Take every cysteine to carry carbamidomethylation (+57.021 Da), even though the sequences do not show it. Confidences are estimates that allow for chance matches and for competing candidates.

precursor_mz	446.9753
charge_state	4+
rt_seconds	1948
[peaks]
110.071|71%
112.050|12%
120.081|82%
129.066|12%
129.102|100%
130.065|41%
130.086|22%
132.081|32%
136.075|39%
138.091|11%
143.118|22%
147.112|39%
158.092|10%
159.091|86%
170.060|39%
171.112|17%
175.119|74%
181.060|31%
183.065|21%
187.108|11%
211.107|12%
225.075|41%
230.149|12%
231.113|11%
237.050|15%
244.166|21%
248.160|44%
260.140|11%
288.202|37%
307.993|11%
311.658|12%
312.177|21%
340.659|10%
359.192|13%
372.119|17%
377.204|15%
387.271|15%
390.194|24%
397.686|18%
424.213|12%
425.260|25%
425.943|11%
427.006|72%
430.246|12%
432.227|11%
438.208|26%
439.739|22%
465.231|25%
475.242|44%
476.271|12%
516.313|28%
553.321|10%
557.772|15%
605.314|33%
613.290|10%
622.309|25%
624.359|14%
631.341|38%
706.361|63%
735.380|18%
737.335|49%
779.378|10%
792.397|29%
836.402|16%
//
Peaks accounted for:
mz,ion
120.081,immonium F
175.119,y1
110.071,immonium H
737.335,y5
475.242,y3
136.075,immonium Y
622.309,y4
390.194,b7(2+)
312.177,y2
836.402,y6
311.658,y4(2+)
779.378,b7
158.092,y1-NH3
Peptide: VKNHNADVAVDFYHR
Reliability: high
Elemental formula: C79H117N25O23; Explained intensity: 27%; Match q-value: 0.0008; Measured neutral mass: 1783.872 Da; Order not fixed by the main ion series: V1-D7, V8-A9

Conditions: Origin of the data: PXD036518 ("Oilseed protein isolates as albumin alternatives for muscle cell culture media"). Cleaved with trypsin. Precursors were fragmented using HCD; instrument: Orbitrap Exploris 480.